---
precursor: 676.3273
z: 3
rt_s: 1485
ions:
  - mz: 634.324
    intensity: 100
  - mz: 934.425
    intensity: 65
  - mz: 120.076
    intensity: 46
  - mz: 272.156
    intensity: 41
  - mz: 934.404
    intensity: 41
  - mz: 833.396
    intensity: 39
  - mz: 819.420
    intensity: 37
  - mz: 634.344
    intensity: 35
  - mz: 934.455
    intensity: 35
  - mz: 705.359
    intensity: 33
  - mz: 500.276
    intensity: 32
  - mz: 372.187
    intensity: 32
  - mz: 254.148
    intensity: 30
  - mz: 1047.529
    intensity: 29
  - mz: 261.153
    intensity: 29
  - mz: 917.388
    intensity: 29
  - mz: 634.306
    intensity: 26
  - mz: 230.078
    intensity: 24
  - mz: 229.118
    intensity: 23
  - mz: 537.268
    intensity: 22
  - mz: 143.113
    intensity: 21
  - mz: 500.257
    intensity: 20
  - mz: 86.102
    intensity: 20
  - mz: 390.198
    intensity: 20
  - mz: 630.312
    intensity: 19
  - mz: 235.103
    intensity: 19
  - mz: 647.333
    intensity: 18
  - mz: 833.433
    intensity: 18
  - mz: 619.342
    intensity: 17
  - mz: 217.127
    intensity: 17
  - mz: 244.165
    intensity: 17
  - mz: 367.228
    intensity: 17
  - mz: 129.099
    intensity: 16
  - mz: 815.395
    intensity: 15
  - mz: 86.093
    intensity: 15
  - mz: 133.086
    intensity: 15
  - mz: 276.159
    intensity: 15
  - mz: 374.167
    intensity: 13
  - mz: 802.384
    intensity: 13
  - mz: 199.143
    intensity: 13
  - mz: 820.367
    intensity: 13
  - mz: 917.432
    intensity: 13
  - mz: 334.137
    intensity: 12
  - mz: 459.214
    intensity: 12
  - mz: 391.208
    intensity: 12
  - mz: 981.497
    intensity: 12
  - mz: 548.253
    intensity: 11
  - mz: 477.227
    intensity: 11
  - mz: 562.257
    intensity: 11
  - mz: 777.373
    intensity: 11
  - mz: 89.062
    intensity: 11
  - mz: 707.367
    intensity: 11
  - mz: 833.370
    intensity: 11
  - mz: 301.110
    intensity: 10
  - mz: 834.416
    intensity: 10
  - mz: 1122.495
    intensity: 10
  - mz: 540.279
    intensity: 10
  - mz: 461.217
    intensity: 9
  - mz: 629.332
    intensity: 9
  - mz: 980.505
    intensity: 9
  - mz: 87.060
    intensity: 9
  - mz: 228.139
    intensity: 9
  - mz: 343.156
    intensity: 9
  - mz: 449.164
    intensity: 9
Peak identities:
mz,ion
129.099,y1-H2O+
143.113,a1+
229.118,ID internal
230.078,DN internal
244.165,a2+
254.148,b2-H2O+
261.153,y3+
272.156,b2+
301.110,DNA internal
334.137,FEG internal
367.228,b3-H2O+
372.187,y4-H2O+
374.167,PFE internal
390.198,y4+
449.164,DFEG internal
459.214,y9-NH3++
500.276,b4+
537.268,y5+
548.253,y15+++
619.342,a5+
629.332,b5-H2O+
634.324,y6+
647.333,b5+
705.359,y7+
802.384,y8-NH3+
815.395,b7-H2O+
819.420,y8+
833.396,b7+
917.388,y9-NH3+
934.425,y9+
980.505,b8+
1047.529,y10+
Peptide candidates:
- (cam)-LTIDFEGFIDNAPFEGGK	fair
Measured neutral mass: 2025.960 Da

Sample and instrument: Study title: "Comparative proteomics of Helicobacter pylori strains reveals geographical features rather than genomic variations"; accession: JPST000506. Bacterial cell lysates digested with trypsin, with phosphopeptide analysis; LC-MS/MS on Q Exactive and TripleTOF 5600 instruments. Sample details: organism: Helicobacter pylori. Proteolysis: trypsin.